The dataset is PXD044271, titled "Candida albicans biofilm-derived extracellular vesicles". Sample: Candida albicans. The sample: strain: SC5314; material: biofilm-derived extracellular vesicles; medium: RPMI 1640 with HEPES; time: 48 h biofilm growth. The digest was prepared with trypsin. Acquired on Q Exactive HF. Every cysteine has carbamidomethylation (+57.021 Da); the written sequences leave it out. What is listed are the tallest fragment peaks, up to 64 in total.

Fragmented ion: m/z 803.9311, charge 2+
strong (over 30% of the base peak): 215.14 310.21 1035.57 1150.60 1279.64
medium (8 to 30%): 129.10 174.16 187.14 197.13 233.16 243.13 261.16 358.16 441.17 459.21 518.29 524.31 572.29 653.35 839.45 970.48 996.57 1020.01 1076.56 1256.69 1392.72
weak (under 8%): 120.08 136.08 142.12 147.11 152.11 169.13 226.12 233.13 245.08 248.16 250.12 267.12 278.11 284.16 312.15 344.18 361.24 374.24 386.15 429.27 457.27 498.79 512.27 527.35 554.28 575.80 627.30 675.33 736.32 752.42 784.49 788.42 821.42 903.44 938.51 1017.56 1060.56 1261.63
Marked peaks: 129.10 -> y1-H2O; 136.08 -> imm(Y); 147.11 -> y1; 187.14 -> a2; 197.13 -> b2-H2O; 215.14 -> b2; 243.13 -> int LE; 245.08 -> int ED; 248.16 -> y2; 284.16 -> int PVS; 310.21 -> b3-H2O; 312.15 -> int DPV; 344.18 -> int TLE; 358.16 -> int LED; 361.24 -> y3; 429.27 -> a4; 457.27 -> b4; 459.21 -> int TLED; 512.27 -> int PVSVE; 518.29 -> y9 2+; 524.31 -> y4; 554.28 -> b5-H2O; 572.29 -> b5; 575.80 -> y10 2+; 653.35 -> y5; 675.33 -> int PVSVEY; 752.42 -> y6; 839.45 -> y7; 938.51 -> y8; 1017.56 -> y9-H2O; 1035.57 -> y9; 1150.60 -> y10; 1261.63 -> y11-H2O; 1279.64 -> y11; 1392.72 -> y12
Assignment: LTLEDPVSVEYLTK
Confidence: confident, 99%
Calculated monoisotopic mass: 1605.8502 Da; Bond coverage: 12 of 13; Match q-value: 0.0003; Species: Candida albicans; Neutral mass: 1605.848 Da; Residues the ladder does not order: L1-T2